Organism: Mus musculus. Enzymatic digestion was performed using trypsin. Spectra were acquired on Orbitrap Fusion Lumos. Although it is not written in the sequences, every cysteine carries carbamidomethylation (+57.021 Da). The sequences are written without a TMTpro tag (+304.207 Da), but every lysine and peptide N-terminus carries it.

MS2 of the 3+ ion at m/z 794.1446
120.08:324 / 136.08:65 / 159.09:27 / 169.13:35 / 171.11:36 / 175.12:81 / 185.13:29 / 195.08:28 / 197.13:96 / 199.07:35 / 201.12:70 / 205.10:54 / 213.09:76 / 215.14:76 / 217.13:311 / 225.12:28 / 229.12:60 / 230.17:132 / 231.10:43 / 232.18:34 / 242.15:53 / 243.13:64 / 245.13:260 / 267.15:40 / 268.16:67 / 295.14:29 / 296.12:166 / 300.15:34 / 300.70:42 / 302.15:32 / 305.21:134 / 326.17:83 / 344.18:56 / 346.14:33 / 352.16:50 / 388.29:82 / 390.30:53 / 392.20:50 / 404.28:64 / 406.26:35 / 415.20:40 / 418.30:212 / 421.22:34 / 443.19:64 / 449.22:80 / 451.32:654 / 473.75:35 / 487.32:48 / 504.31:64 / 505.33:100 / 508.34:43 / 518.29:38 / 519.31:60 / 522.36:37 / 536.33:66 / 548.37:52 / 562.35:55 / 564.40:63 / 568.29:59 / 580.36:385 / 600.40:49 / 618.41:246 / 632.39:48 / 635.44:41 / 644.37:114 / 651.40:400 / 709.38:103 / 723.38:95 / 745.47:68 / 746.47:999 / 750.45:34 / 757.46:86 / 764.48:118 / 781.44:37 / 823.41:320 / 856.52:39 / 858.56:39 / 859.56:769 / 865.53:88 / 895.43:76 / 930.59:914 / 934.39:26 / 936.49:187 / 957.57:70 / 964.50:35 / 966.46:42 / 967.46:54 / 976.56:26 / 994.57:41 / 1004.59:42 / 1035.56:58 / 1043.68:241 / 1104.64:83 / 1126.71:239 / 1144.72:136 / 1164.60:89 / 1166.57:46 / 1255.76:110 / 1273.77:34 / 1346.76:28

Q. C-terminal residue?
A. Lysine, written K.

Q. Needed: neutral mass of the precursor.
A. The expression (m/z − 1.00728) × 3 evaluates to 2379.412 Da.

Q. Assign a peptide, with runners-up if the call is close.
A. LSLQLALTELETLAEK - confident

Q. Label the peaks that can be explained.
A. 185.13 [int(LA)]; 197.13 [int(LT-H2O)]; 201.12 [int(SL)]; 213.09 [int(TE-H2O)]; 215.14 [int(LT)]; 225.12 [int(EL-H2O)]; 231.10 [int(TE)]; 242.15 [int(LQ)]; 243.13 [int(EL)]; 305.21 [whole tag]; 326.17 [int(LTE-H2O)]; 344.18 [int(LTE)]; 390.30 [a1]; 418.30 [b1]; 451.32 [y1]; 487.32 [b2-H2O]; 505.33 [b2]; 562.35 [y2-H2O]; 580.36 [y2]; 600.40 [b3-H2O]; 618.41 [b3]; 651.40 [y3]; 746.47 [b4]; 764.48 [y4]; 859.56 [b5]; 865.53 [y5]; 930.59 [b6]; 976.56 [y6-H2O]; 994.57 [y6]; 1043.68 [b7]; 1126.71 [b8-H2O]; 1144.72 [b8]; 1255.76 [b9-H2O]; 1273.77 [b9]
Probable co-eluting peptide: TTSNDIVEIFTVLGIEAVR (3+, m/z 794.45): 175.12 [y1]; 644.37 [y6]; 757.46 [y7]; 823.41 [b5]; 856.52 [y8]; 936.49 [b6]; 957.57 [y9]; 1035.56 [b7]; 1104.64 [y10]; 1164.60 [b8]; 1346.76 [y12]